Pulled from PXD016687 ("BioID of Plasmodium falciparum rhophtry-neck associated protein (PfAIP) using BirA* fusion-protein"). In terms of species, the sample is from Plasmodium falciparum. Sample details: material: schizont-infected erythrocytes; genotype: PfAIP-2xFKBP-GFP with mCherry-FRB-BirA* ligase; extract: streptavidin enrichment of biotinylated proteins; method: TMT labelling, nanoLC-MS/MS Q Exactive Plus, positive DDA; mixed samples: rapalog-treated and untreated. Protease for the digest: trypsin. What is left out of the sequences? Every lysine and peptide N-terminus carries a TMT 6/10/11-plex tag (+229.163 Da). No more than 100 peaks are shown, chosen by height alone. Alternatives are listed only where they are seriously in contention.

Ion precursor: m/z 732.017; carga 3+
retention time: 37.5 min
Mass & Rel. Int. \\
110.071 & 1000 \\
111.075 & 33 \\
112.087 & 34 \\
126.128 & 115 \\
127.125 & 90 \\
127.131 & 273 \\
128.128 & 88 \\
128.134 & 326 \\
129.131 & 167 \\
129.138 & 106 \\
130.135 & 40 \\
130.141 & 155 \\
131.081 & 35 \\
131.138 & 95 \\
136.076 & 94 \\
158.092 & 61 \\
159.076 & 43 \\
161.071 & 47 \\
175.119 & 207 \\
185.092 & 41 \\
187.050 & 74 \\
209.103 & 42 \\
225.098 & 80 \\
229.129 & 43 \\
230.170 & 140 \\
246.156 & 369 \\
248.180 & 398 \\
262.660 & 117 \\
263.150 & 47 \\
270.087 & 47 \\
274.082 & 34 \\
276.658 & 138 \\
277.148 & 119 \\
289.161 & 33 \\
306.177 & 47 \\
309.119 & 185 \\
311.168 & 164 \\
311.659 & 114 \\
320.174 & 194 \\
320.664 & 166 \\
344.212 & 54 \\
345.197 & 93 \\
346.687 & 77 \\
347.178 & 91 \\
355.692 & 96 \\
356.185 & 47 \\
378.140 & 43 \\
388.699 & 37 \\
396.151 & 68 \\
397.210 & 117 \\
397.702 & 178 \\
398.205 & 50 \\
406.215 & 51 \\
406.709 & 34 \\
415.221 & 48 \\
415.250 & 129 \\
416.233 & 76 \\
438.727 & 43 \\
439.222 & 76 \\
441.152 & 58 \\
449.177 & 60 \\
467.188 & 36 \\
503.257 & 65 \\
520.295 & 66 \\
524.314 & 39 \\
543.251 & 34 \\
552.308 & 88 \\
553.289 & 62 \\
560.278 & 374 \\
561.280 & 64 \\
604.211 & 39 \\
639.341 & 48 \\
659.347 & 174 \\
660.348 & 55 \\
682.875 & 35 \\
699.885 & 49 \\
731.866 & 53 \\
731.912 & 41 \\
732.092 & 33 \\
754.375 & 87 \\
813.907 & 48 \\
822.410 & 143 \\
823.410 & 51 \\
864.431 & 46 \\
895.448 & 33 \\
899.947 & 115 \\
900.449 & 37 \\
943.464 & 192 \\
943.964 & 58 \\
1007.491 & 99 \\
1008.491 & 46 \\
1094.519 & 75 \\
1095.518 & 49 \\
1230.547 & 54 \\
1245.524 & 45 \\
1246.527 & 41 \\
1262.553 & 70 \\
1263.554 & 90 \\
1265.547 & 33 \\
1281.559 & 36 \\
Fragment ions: 175.119 = y1 +R; 246.156 = y2 +A; 503.257 = y5 +GAE; 560.278 = y6 +G; 659.347 = y7 +V; 822.410 = y8 +Y; 1007.491 = y10 +GQ; 1094.519 = y11 +S; 345.197 = b1 +N[Deamidated]; 416.233 = b2 +A; 553.289 = b3 +H; 277.148 = b3 2+; 320.664 = b4 2+ +S; 356.185 = b5 2+ +A; 406.709 = b6 2+ +T; 158.092 = y1-NH3; 229.129 = y2-NH3; 543.251 = y6-NH3; 311.659 = b4-H2O 2+; 347.178 = b5-H2O 2+; 397.702 = b6-H2O 2+; 895.448 = b7-H2O; 131.081 = int(SA-CO); 159.076 = int(SA); 209.103 = int(AH); 225.098 = int(HS); 110.071 = imm(H); 112.087 = imm(R-NH3); 136.076 = imm(Y); 230.170 = intact tag; 126.128 = tag reporter; 127.125 = tag reporter; 127.131 = tag reporter; 128.128 = tag reporter; 128.134 = tag reporter; 129.131 = tag reporter; 129.138 = tag reporter; 130.135 = tag reporter; 130.141 = tag reporter; 131.138 = tag reporter; 111.075 = imm(H) isotope; 398.205 = b6-H2O 2+ isotope; 561.280 = y6 isotope; 660.348 = y7 isotope; 823.410 = y8 isotope; 1008.491 = y10 isotope; 1095.518 = y11 isotope
Putative peptide: N[Deamidated]AHSATTWSGQYVGGAEAR isolated at M+1 (90%)
Modifications: deamidation on N1; Chemical formula: C91[13C]4H142N27[15N]O32; Share of listed intensity explained: 60%; Organism: Streptomyces avidinii; Neutral mass: 2193.029 Da (M+1 peak)